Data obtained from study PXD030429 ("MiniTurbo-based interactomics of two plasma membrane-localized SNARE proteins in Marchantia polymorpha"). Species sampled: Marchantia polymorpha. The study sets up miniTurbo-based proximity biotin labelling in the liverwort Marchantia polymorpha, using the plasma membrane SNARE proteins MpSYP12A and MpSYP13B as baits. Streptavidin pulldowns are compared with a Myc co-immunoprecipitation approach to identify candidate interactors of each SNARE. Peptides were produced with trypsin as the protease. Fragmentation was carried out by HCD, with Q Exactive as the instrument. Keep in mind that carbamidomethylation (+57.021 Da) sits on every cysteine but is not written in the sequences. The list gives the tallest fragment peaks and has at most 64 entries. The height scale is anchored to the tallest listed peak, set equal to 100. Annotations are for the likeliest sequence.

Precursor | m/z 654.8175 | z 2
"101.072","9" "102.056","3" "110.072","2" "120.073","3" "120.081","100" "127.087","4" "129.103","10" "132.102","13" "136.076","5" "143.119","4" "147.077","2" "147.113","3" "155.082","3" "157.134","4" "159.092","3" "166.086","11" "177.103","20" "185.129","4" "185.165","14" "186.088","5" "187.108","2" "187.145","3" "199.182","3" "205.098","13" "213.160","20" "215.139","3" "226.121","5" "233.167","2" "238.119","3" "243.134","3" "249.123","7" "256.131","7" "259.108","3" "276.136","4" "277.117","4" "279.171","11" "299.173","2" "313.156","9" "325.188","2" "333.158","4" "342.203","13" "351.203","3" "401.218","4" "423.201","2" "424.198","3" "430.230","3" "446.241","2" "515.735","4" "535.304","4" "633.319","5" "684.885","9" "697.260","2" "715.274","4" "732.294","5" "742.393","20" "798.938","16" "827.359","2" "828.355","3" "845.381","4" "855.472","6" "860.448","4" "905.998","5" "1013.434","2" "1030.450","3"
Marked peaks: 101.072 immonium Q; 120.081 immonium F; 132.102 y1; 157.134 a2; 185.129 b2; 279.171 y2; 299.173 int(GLQ); 333.158 int(QGF); 446.241 y4-H2O; 715.274 b7-NH3; 732.294 b7; 827.359 b8-H2O; 828.355 b8-NH3; 845.381 b8; 1013.434 b10-NH3; 1030.450 b10
Likeliest peptide: LADNCTGLQGFL 0.80; or none of these 0.20
Neutral mass: 1307.620 Da